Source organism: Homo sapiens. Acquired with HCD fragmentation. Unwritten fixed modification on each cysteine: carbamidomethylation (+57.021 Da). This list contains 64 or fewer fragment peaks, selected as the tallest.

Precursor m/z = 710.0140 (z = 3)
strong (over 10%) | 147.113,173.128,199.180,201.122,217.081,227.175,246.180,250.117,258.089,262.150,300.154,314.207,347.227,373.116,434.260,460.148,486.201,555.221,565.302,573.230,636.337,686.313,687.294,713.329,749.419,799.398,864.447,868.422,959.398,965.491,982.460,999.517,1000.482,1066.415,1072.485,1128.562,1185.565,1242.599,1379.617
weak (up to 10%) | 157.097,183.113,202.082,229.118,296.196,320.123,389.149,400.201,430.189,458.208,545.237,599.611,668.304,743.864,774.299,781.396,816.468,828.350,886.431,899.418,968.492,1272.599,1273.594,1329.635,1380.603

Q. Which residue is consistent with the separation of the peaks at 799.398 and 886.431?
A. Observed difference: 87.033. Matching residue: serine (S). Residue mass: 87.032.

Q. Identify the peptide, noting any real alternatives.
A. ILSPCDLSNYTDLAMSTVK (prob. 99%)

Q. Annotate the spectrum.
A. y1+ 147.113, internal LS-CO 173.128, internal LS-H2O 183.113, a2+ 199.180, internal LS 201.122, internal SN 202.082, internal TD 217.081, b2+ 227.175, internal DL 229.118, y2+ 246.180, internal PC 258.089, b3-H2O+ 296.196, internal DLA 300.154, b3+ 314.207, y3+ 347.227, internal PCD 373.116, internal CDL 389.149, internal DLSN 430.189, y4+ 434.260, internal LSPC 458.208, internal SPCD 460.148, internal PCDL 486.201, y5+ 565.302, internal PCDLS 573.230, y6+ 636.337, b6-H2O+ 668.304, b6+ 686.313, y7+ 749.419, b7-H2O+ 781.396, b7+ 799.398, y8+ 864.447, b8-H2O+ 868.422, b8+ 886.431, y9+ 965.491, b9-H2O+ 982.460, b9+ 1000.482, y10+ 1128.562, y11+ 1242.599, y12+ 1329.635, b12+ 1379.617

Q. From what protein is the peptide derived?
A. Cleavage and polyadenylation specificity factor subunit 3 (CPSF3, Q9UKF6), residues 494 to 512.

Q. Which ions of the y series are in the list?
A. y1, y2, y3, y4, y5, y6, y7, y8, y9, y10, y11 and y12.

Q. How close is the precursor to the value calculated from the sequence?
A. By calculation the m/z is 710.0149, which means an error of -1.2 ppm.